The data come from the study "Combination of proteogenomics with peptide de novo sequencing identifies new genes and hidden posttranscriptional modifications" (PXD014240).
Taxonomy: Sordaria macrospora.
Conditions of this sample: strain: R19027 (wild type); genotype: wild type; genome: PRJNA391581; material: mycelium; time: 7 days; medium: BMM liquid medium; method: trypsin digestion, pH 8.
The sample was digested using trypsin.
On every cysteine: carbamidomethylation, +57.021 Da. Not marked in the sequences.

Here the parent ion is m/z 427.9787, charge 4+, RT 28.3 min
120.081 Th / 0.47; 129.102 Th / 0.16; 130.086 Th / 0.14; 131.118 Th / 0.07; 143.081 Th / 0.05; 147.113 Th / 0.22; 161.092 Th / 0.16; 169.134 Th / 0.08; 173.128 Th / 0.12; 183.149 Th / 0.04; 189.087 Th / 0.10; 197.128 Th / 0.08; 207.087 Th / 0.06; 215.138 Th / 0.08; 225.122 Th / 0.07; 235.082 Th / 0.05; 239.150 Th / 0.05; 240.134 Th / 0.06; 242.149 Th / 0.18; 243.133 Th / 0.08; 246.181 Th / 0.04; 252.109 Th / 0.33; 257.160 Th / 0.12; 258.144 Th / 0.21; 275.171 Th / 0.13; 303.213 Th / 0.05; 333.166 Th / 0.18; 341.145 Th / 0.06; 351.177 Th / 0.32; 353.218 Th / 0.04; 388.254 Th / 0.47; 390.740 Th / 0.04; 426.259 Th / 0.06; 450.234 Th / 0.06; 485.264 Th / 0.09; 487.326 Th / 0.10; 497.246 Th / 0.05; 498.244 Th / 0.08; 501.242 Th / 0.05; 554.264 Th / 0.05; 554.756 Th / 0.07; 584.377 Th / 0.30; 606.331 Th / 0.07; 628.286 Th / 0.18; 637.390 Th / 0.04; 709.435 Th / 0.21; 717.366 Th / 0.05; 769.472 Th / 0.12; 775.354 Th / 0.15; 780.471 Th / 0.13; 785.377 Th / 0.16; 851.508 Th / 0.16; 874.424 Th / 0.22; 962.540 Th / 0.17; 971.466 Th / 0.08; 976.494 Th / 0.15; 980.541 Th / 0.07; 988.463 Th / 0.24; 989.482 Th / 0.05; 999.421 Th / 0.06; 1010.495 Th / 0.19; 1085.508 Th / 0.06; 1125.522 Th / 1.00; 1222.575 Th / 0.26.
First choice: HNVFMRPQDPVIQK
Match confidence: 99%
Elemental formula: C76H121N23O20S
Precursor error: -1.3 ppm
Share of listed intensity explained: 59%
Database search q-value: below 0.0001
Protein match: hydroxyacylglutathione hydrolase (SMACR_02597, A0A8S9A722)
Residues the ladder does not order: H1-N2, M5-Q8
Matched peaks:
b9 1125.522
y3 388.254
Imm-F 120.081
b2 252.109
b3 351.177
y5 584.377
b10 1222.575
y1 147.113
y2-NH3 258.144
b8 1010.495
b3-H2O 333.166
int(IQ) 242.149
y1-H2O 129.102
y1-NH3 130.086
y2 275.171
y2-H2O 257.160
y4 487.326
b4 498.244
int(PV) 197.128
int(PV-CO) 169.134
b9-NH3 2+ 554.756
y10 2+ 606.331
int(PQD) 341.145
b9-H2O 2+ 554.264
b2-NH3 235.082
int(RPQD) 497.246